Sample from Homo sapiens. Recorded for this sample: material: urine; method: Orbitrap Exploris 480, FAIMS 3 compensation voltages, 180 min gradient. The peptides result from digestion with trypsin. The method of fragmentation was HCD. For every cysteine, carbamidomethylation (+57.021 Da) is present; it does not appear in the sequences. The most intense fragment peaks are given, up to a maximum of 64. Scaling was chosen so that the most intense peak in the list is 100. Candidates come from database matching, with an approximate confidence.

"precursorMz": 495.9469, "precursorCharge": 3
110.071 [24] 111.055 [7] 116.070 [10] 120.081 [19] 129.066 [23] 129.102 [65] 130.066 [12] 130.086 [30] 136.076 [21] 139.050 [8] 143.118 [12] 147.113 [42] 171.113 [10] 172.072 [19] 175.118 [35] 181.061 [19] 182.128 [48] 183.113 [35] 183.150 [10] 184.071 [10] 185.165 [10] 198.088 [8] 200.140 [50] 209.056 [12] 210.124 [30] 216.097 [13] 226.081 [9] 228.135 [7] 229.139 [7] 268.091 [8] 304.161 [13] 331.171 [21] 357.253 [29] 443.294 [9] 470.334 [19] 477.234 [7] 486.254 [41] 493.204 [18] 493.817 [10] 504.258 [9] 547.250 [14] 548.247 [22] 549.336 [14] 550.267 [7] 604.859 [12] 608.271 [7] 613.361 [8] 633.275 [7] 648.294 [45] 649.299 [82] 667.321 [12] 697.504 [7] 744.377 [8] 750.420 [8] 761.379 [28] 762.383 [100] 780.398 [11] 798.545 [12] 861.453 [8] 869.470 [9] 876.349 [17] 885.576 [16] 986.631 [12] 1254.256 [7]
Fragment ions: {"y1+ +K": 147.113, "y3+ +PI": 357.253, "y4+ +L": 470.334, "y6+ +VK": 697.504, "y7+ +T": 798.545, "y8+ +S": 885.576, "y8++": 443.294, "y9+ +T": 986.631, "y9++": 493.817, "b2+ +NG": 172.072, "y1-H2O+": 129.102, "y1-NH3+": 130.086, "y10-NH3++": 549.336, "y11-H2O++": 613.361, "b3-NH3+": 226.081}
Top candidate: NGAEQTSTVKLPIK
Posterior probability: 0.99
Alternatives: none
Modified residues: none | Calculated mass: 1484.8199 Da | Precursor error: -0.7 ppm | Matched intensity: 24% | Bonds covered: 8 of 13 | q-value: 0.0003 | Order not shown by the fragments: N1-G2, A3-Q5, V9-K10, P12-I13